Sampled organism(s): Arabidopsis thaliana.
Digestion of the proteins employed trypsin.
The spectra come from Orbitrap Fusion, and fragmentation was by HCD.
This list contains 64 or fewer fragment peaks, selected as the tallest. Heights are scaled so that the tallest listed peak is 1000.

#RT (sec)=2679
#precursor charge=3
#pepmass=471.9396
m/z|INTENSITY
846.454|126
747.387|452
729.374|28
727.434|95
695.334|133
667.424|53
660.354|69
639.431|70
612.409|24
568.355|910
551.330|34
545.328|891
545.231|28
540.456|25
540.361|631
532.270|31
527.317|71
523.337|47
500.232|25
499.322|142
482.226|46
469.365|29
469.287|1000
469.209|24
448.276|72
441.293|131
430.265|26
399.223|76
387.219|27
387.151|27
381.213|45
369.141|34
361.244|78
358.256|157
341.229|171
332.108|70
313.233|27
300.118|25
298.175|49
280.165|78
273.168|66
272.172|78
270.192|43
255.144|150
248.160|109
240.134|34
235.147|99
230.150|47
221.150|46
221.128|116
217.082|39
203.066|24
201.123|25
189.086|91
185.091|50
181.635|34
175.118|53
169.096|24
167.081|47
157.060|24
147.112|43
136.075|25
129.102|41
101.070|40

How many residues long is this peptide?
It has 13 residues.

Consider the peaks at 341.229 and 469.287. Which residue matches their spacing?
The distance between the peaks is 128.058, which fits the residue mass of glutamine (Q), 128.059.

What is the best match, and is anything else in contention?
RLAQVVSDPSLTK, probability 0.99

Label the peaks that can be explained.
- y1, 147.11
- y2, 248.16
- y3, 361.24
- y4, 448.28
- y5, 545.33
- y5^2+, 273.17
- y6, 660.35
- y7, 747.39
- y8, 846.45
- b2, 270.19
- b3, 341.23
- b4, 469.29
- b4^2+, 235.15
- b5, 568.36
- b6, 667.42
- y1-18, 129.10
- y2-18, 230.15
- y4-18, 430.27
- y5-18, 527.32
- y7-18, 729.37
- b5-17, 551.33
- a3, 313.23
- a4, 441.29
- a5, 540.36
- a6, 639.43
- internal PS-18, 167.08
- internal PS, 185.09
- internal SL, 201.12
- internal SD, 203.07
- internal PSL-18, 280.17
- internal PSL, 298.18
- internal SDP, 300.12
- internal SDPS, 387.15
- internal PSLT, 399.22
- immonium Q, 101.07

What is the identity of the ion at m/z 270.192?
The identity of the m/z 270.192 peak is b2: the first 2 residues (RL), charge 1+.